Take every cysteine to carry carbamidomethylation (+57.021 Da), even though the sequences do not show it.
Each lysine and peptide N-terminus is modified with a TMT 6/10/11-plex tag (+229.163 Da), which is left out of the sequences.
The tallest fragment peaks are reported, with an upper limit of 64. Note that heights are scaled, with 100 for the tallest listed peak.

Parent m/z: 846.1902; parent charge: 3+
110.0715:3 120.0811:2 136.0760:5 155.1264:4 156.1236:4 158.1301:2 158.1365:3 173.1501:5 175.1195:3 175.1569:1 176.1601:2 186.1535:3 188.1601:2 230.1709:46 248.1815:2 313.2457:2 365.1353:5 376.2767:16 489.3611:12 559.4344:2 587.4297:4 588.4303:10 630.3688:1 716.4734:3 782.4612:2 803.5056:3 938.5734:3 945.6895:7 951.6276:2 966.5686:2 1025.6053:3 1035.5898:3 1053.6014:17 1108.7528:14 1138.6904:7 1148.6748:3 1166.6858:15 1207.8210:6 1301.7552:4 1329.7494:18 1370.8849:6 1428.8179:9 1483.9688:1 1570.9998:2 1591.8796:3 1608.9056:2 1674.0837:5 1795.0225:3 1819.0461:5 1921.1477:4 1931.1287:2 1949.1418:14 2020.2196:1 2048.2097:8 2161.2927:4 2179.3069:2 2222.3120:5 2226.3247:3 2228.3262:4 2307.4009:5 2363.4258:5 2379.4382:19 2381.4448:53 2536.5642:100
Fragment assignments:
- 376.2767: y1
- 489.3611: y2
- 588.4303: y3
- 945.6895: y4
- 1108.7528: y5
- 1207.8210: y6
- 1370.8849: y7
- 1483.9688: y8
- 1570.9998: y9
- 587.4297: b1
- 716.4734: b2
- 803.5056: b3
- 966.5686: b4
- 1053.6014: b5
- 1166.6858: b6
- 1329.7494: b7
- 1428.8179: b8
- 1591.8796: b9
- 1949.1418: b10
- 2048.2097: b11
- 2161.2927: b12
- 1035.5898: b5-18
- 1148.6748: b6-18
- 1931.1287: b10-18
- 559.4344: a1
- 938.5734: a4
- 1025.6053: a5
- 1138.6904: a6
- 1301.7552: a7
- 1921.1477: a10
- 2020.2196: a11
- 2536.5642: p
- 136.0760: imm. Y
- 230.1709: whole tag
Interpretation: KESYSIYVYKVLK - near certain, 99%
PTMs: only the fixed ones | Error: -0.0 ppm | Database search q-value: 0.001 | Neutral mass: 2535.549 Da

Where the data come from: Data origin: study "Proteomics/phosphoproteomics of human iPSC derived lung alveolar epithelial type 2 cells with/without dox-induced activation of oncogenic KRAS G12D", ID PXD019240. Species sampled: Homo sapiens. Conditions of this sample: strain: iPSC line with NKX2-1 GFP and SFTPC tdTomato reporters; material: iPSC-derived alveolar epithelial type 2 cells; genotype: doxycycline-inducible KRAS G12D in AAVS1; extract: whole proteome; tmt mix: doxycycline vs vehicle. Proteolytic enzyme: trypsin. Analysis was carried out on Q Exactive HF-X. Multiply charged fragments may be listed at their singly charged m/z, since the data were charge-deconvoluted.